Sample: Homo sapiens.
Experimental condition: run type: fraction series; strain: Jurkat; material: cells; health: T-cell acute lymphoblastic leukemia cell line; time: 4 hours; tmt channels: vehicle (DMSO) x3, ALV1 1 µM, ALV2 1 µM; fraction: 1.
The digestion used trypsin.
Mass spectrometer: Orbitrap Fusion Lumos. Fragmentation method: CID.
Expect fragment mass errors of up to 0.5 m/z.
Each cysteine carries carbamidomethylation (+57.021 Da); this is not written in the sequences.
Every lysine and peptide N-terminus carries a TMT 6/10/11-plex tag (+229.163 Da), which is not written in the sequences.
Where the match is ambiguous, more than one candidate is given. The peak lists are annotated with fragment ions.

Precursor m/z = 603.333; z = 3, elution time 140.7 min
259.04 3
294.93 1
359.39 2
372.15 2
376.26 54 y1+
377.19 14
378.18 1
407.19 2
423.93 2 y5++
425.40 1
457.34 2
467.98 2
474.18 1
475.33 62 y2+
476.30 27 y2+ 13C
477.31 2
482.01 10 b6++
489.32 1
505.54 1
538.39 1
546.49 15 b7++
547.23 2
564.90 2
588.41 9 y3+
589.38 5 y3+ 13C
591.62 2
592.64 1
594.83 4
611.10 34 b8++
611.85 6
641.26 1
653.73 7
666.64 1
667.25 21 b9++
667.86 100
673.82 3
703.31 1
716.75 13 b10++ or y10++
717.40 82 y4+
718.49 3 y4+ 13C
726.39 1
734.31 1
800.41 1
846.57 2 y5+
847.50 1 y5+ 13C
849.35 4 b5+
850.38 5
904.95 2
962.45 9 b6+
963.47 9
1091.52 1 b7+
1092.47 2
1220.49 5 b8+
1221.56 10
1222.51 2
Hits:
#1 FNDQDIEEIVK: 99%
Formula: C75[13C]8H132N16[15N]2O26
Matched intensity: 64%
Cleavages seen: 6 of 10
From protein: RNA polymerase-associated protein RTF1 homolog (RTF1, Q92541)
Protein positions: 487-497
Taxon: Homo sapiens